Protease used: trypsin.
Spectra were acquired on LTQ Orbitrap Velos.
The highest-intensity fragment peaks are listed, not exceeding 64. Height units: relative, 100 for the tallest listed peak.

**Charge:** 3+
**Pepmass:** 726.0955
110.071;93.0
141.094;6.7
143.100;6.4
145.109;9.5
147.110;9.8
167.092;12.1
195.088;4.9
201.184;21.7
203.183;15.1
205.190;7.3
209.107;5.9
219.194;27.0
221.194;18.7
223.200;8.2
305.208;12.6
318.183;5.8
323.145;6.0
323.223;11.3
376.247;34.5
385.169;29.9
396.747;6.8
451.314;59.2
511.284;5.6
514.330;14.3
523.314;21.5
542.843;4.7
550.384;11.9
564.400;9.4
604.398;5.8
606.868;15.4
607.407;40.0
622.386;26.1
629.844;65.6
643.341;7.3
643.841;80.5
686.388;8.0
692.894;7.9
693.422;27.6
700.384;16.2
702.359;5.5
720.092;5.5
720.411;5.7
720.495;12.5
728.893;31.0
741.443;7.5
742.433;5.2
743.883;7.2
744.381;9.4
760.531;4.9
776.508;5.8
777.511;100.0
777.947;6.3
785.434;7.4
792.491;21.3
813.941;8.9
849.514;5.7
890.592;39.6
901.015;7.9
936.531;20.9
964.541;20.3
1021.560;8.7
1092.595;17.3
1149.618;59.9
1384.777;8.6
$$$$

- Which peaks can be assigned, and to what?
  imm. H: 110.07
int(GH-CO): 167.09
int(GH): 195.09
int(FVA): 318.18
int(GAGH): 323.15
b1: 376.25
y1: 451.31
y7²⁺: 514.33
b2: 523.31
y8²⁺: 542.84
y2: 550.38
y10²⁺: 606.87
y3: 607.41
b3: 622.39
b11²⁺: 643.84
y12²⁺: 692.89
b4: 693.42
b12²⁺: 700.38
prec-H2O³⁺: 720.09
prec-NH3³⁺: 720.41
y4: 720.50
b13²⁺: 728.89
y13²⁺: 742.43
y5: 777.51
y14²⁺: 777.95
b14²⁺: 785.43
b5: 792.49
b15²⁺: 813.94
b6: 849.51
y6: 890.59
y16²⁺: 901.02
b7: 964.54
b8: 1021.56
b9: 1092.60
b10: 1149.62
y12: 1384.78

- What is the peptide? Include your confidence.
  #1 [iTRAQ8plex]-AFVAVGDGAGHIGLGVK[iTRAQ8plex] [99%]

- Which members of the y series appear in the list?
  y1, y2, y3, y4, y5, y6, y7, y8, y10, y12, y13, y14 and y16.

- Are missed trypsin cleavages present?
  There are none.

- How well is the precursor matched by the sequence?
  The error is +1.0 ppm relative to the theoretical m/z of 726.0948.

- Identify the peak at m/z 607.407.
  m/z 607.407 is assigned as y3, that is, the last 3 residues (GVK), charge 1+.